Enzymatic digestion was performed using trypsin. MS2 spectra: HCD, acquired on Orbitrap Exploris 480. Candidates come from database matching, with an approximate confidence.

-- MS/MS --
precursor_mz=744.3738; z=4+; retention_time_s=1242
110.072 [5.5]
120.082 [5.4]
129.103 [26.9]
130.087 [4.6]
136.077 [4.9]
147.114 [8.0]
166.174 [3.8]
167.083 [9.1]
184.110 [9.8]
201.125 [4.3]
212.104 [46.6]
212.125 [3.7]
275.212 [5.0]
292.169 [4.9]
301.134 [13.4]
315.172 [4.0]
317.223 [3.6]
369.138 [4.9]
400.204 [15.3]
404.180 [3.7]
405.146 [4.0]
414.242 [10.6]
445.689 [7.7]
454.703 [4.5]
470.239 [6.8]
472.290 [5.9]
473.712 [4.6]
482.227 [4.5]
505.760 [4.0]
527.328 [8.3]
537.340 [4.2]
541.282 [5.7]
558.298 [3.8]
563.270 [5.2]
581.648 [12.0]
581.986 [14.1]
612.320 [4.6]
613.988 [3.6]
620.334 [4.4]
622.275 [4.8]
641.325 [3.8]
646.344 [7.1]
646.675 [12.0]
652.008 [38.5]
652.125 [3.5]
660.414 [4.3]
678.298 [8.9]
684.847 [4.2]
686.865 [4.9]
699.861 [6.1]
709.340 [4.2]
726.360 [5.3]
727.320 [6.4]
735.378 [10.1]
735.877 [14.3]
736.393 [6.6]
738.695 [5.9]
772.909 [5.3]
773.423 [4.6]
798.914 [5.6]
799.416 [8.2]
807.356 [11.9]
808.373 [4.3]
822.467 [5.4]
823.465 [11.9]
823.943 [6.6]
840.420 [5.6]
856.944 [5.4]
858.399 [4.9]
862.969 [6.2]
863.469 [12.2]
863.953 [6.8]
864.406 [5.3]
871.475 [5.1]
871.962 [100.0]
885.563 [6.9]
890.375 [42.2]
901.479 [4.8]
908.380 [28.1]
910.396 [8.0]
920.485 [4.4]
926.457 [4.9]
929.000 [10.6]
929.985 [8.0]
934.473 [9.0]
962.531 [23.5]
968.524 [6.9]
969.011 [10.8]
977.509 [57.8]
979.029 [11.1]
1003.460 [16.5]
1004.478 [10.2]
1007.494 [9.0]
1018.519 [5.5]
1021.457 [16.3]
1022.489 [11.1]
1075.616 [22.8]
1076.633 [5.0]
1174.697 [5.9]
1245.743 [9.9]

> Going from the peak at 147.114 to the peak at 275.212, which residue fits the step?
Gap of 128.098 observed, consistent with residue mass 128.095 for lysine (K).

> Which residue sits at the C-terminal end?
K, lysine.

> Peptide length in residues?
Its length is 25 residues.

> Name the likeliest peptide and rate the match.
YHVYDETIPNPTDENVHKGVEVYKK
Estimated confidence: almost certain, 99%
Also possible: none

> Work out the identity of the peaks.
y1 +K 147.114 | y2 +K 275.212 | y4 +VY 537.340 | y7 +GVE 822.467 | y13(2+) 772.909 | y15(2+) +PT 871.962 | y15(3+) 581.648 | y16(2+) +N 929.000 | y17(2+) +P 977.509 | y17(3+) 652.008 | b2 +YH 301.134 | b3 +V 400.204 | b4 +Y 563.270 | b5 +D 678.298 | b7 +ET 908.380 | b7(2+) 454.703 | b8 +I 1021.457 | y1-H2O 129.103 | y1-NH3 130.087 | y15-H2O(2+) 862.969 | y16-NH3(2+) 920.485 | y17-H2O(2+) 968.524 | y17-NH3(2+) 969.011 | b7-H2O 890.375 | b7-H2O(2+) 445.689 | b8-H2O 1003.460 | imm H 110.072 | imm Y 136.077 | y15(3+) isotope 581.986 | y15-H2O(2+) isotope 863.469

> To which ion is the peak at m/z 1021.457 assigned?
That's b8 at m/z 1021.457, in other words the first 8 residues (YHVYDETI), charge 1+.

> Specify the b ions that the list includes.
b2, b3, b4, b5, b7 and b8.